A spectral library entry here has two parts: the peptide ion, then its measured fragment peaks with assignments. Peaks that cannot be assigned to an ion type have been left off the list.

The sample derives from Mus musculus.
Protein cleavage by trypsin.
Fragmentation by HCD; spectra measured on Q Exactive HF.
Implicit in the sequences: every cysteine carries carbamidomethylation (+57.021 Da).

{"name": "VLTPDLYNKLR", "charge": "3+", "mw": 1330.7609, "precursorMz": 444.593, "peaks": [[136.076,17,"imm(Y)"],[171.113,16,"internal-TP-CO"],[175.119,29,"y1"],[181.097,5,"internal-TP-H2O"],[185.092,9,"internal-PD-CO"],[185.164,99,"a2"],[187.144,16,"internal-LT-CO"],[197.129,3,"internal-LT-H2O"],[199.107,7,"internal-TP"],[201.122,11,"internal-DL-CO"],[213.087,38,"internal-PD"],[213.159,42,"b2"],[215.139,12,"internal-LT"],[229.118,5,"internal-DL"],[288.203,12,"y2"],[296.124,7,"internal-TPD-H2O"],[314.134,18,"internal-TPD"],[314.207,6,"b3"],[326.172,12,"internal-PDL"],[340.195,4,"y8^3"],[340.528,4,"y8^3 iso1"],[347.205,6,"y5^2"],[403.747,21,"y6^2"],[416.302,11,"y3"],[452.747,3,"y7-NH3^2"],[461.263,18,"y7^2"],[500.782,7,"y8-H2O^2"],[501.276,7,"y8-NH3^2"],[509.787,100,"y8^2"],[513.313,5,"y4-NH3"],[530.340,38,"y4"],[551.308,7,"y9-H2O^2"],[560.311,37,"y9^2"],[607.848,5,"y10-H2O^2"],[676.382,4,"y5-NH3"],[693.404,66,"y5"],[789.463,3,"y6-NH3"],[806.487,48,"y6"],[903.503,3,"y7-H2O"],[904.491,9,"y7-NH3"],[921.514,62,"y7"],[1018.569,29,"y8"]]}
Match confidence: 0.99

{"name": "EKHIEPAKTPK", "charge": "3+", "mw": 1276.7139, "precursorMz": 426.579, "peaks": [[102.056,13,"a1"],[110.072,32,"imm(H)"],[129.103,100,"y1-H2O"],[130.086,9,"y1-NH3"],[147.113,15,"y1"],[200.141,9,"internal-AK"],[223.155,16,"internal-HI-CO"],[226.156,17,"y2-H2O"],[240.136,24,"b2-H2O"],[244.166,51,"y2"],[251.150,26,"internal-HI"],[258.147,9,"b2"],[297.192,13,"internal-PAK"],[310.164,23,"b5-H2O^2"],[312.197,19,"y6-H2O^2"],[321.205,49,"y6^2"],[340.868,8,"y9^3"],[345.213,15,"y3"],[359.184,28,"b6-NH3^2"],[376.719,9,"y7-H2O^2"],[377.196,27,"b3-H2O"],[395.205,16,"b3"],[398.241,34,"internal-PAKT"],[420.577,30,"prec-H2O^3"],[455.301,8,"y4-H2O"],[473.309,12,"y4"],[490.279,19,"b4-H2O"],[510.796,28,"y9^2"],[544.348,15,"y5"],[619.325,17,"b5-H2O"],[637.333,15,"b5"],[641.401,66,"y6"],[770.440,13,"y7"]]}
Match confidence: 0.99

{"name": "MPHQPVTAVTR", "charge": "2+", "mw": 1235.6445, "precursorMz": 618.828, "peaks": [[104.054,3,"imm(M)"],[110.072,24,"imm(H)"],[175.119,5,"y1"],[201.106,2,"a2"],[207.124,2,"internal-PH-CO"],[229.098,1,"b2"],[235.119,9,"internal-PH"],[238.130,2,"internal-HQ-CO"],[259.141,2,"y2-NH3"],[266.125,35,"internal-HQ"],[348.149,11,"b3-H2O"],[363.177,5,"internal-PHQ"],[366.158,9,"b3"],[369.215,1,"internal-PVTA"],[375.233,2,"y3"],[427.248,8,"y8-H2O^2"],[446.273,2,"y4"],[476.210,2,"b4-H2O"],[494.218,5,"b4"],[504.783,17,"y9^2"],[547.321,3,"y5"],[553.309,3,"y10^2"],[609.822,3,"prec-H2O^2"],[646.384,2,"y6"],[725.432,2,"y7-H2O"],[726.415,2,"y7-NH3"],[743.442,100,"y7"],[853.492,2,"y8-H2O"],[854.477,4,"y8-NH3"],[871.500,20,"y8"],[1008.556,8,"y9"]]}
Match confidence: 0.99

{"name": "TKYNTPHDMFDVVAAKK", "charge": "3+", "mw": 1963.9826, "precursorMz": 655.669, "peaks": [[136.076,70,"imm(Y)"],[147.113,100,"y1"],[212.140,45,"b2-H2O"],[230.150,86,"b2"],[275.208,41,"y2"],[346.246,37,"y3"],[379.161,33,"internal-YNT"],[417.283,48,"y4"],[615.422,41,"y6"],[630.828,43,"y11^2"],[675.795,42,"b11^2"],[679.349,79,"y12^2"],[725.332,32,"b12^2"],[730.441,28,"y7"],[868.427,94,"y15^2"],[1008.557,37,"y9"],[1123.578,56,"y10"],[1357.687,52,"y12"]]}
Match confidence: 0.99

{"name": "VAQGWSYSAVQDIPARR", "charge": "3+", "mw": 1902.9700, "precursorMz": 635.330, "peaks": [[136.075,15,"imm(Y)"],[143.118,23,"a2"],[158.091,4,"y1-NH3"],[159.092,15,"imm(W)"],[171.112,18,"b2"],[175.119,26,"y1"],[186.088,5,"internal-QG"],[200.103,12,"internal-AQ"],[250.158,5,"y4^2"],[299.170,6,"b3"],[306.701,20,"y5^2"],[356.194,4,"b4"],[372.166,3,"internal-QGW"],[477.780,6,"y8^2"],[482.281,8,"y4-NH3"],[499.306,10,"y4"],[513.294,10,"y9^2"],[556.812,27,"y10^2"],[612.394,37,"y5"],[638.345,25,"y11^2"],[681.859,63,"y12^2"],[710.381,5,"y6-NH3"],[774.898,32,"y13^2"],[803.409,100,"y14^2"],[838.440,8,"y7-NH3"],[858.434,6,"y15-H2O^2"],[858.927,26,"y15-NH3^2"],[867.436,20,"y15^2"],[902.960,20,"y16^2"]]}
Match confidence: 0.99